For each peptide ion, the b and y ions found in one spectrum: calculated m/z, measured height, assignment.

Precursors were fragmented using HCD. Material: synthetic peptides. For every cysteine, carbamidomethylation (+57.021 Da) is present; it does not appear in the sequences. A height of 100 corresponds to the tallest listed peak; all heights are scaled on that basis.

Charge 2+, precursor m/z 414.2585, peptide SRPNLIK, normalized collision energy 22
-----
147.113  52 <y1+>
244.140  6 <b2+>
260.197  9 <y2+>
284.664  13 <b5++>
341.206  4 <b6++>
455.236  14 <b4+>
568.320  95 <b5+>
584.377  13 <y5+>
681.404  100 <b6+>
-----

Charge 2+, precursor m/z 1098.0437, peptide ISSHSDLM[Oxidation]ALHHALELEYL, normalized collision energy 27
-----
295.165  10 <y2+>
425.214  8 <b4+>
512.246  7 <b5+>
604.790  3 <b11++>
627.273  12 <b6+>
673.320  5 <b12++>
708.838  15 <b13++>
740.357  9 <b7+>
765.380  17 <b14++>
829.901  54 <b15++>
886.443  33 <b16++>
887.393  9 <b8+>
950.965  100 <b17++>
954.470  4 <y16++>
958.430  5 <b9+>
987.515  12 <y8+>
997.986  7 <y17++>
1032.496  40 <b18++>
1041.502  10 <y18++>
1071.514  13 <b10+>
1124.573  10 <y9+>
1208.573  10 <b11+>
1308.695  7 <y11+>
1345.632  7 <b12+>
1416.669  4 <b13+>
1455.730  4 <y12+>
1529.753  4 <b14+>
1568.814  4 <y13+>
1658.796  4 <b15+>
1770.873  3 <y15+>
-----

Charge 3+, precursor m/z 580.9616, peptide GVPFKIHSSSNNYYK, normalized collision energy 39
-----
147.113  100 <y1+>
157.097  28 <b2+>
294.145  8 <y4++>
310.176  44 <y2+>
473.239  13 <y3+>
550.244  28 <y9++>
587.282  9 <y4+>
606.786  11 <y10++>
670.833  12 <y11++>
701.325  11 <y5+>
744.367  17 <y12++>
788.357  12 <y6+>
792.894  9 <y13++>
875.389  21 <y7+>
962.421  50 <y8+>
1099.480  40 <y9+>
1212.564  11 <y10+>
-----

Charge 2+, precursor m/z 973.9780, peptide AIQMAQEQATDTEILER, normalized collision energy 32
-----
175.119  27 <y1+>
185.128  29 <b2+>
304.162  10 <y2+>
313.187  100 <b3+>
417.246  25 <y3+>
444.228  18 <b4+>
515.265  21 <b5+>
530.330  19 <y4+>
643.323  3 <b6+>
659.372  7 <y5+>
760.420  59 <y6+>
772.366  7 <b7+>
875.447  25 <y7+>
971.461  6 <b9+>
976.495  59 <y8+>
1047.532  76 <y9+>
1175.590  63 <y10+>
1304.633  78 <y11+>
1432.691  64 <y12+>
1503.729  79 <y13+>
1634.769  37 <y14+>
-----

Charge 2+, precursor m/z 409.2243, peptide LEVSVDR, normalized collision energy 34
-----
175.119  40 <y1+>
238.627  1 <y4++>
243.134  44 <b2+>
288.161  1 <y5++>
290.146  6 <y2+>
342.202  1 <b3+>
389.214  8 <y3+>
429.234  1 <b4+>
476.246  52 <y4+>
528.303  1 <b5+>
575.315  100 <y5+>
704.357  29 <y6+>
-----